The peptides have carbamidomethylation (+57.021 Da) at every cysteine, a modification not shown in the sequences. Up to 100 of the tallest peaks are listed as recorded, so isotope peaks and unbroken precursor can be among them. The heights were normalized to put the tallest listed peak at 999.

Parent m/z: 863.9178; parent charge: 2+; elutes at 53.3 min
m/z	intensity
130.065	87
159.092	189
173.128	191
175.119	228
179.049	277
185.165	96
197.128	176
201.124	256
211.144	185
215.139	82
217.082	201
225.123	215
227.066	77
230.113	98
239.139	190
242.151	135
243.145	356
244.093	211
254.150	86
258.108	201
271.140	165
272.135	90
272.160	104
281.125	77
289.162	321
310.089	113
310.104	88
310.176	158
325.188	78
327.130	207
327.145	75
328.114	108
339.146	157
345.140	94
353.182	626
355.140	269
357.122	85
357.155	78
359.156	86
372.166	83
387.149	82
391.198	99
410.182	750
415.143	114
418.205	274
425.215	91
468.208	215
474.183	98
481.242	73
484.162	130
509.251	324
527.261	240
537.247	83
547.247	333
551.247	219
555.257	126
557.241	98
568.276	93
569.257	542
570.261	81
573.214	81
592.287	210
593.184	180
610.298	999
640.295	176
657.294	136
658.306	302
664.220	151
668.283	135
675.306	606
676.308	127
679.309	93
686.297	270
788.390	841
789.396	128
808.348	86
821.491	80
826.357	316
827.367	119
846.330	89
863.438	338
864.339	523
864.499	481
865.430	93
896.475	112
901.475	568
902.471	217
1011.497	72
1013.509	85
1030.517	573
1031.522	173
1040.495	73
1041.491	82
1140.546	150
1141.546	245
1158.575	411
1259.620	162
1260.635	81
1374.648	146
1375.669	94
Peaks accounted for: 175.12 -> y1; 197.13 -> a2; 217.08 -> int DT; 225.12 -> b2; 230.11 -> int TQ; 242.15 -> int LQ; 244.09 -> int QD; 258.11 -> int QE; 272.14 -> y2-NH3; 289.16 -> y2; 325.19 -> a3; 327.13 -> int QDT-H2O; 345.14 -> int QDT; 353.18 -> b3; 359.16 -> int TQE; 387.15 -> int QEE; 418.21 -> y3; 468.21 -> b4; 474.18 -> int DTQE; 547.25 -> y4; 551.25 -> b5-H2O; 569.26 -> b5; 570.26 -> b5 isotope; 657.29 -> y5-H2O; 675.31 -> y5; 676.31 -> y5 isotope; 679.31 -> b6-H2O; 788.39 -> y6; 789.40 -> y6 isotope; 808.35 -> b7-H2O; 826.36 -> b7; 827.37 -> b7 isotope; 901.48 -> y7; 902.47 -> y7 isotope; 1030.52 -> y8; 1031.52 -> y8 isotope; 1141.55 -> y9-NH3; 1158.58 -> y9; 1259.62 -> y10; 1374.65 -> y11
Putative IDs:
* [Gln->pyro-Glu]-QLQDTQELLQEENR (prob. 0.99)
Modified residues: cyclisation to pyroglutamate on the N-terminus
Mass error: +2.4 ppm
Explained intensity: 48%
Backbone bonds with an ion: 12 of 13
Protein: Myosin-9 (MYH9, P35579)
Location: 1309-1322
Measured neutral mass: 1725.821 Da
Order not shown by the fragments: Q1-L2

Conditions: The material is from Homo sapiens. Sample conditions: clinical group: histologically normal; time: adult; material: monocytes; extract: basic reversed-phase peptide fractionation; method: basic reversed-phase fractionation, LTQ Orbitrap Elite; fraction: 26. The experiment used HCD for fragmentation.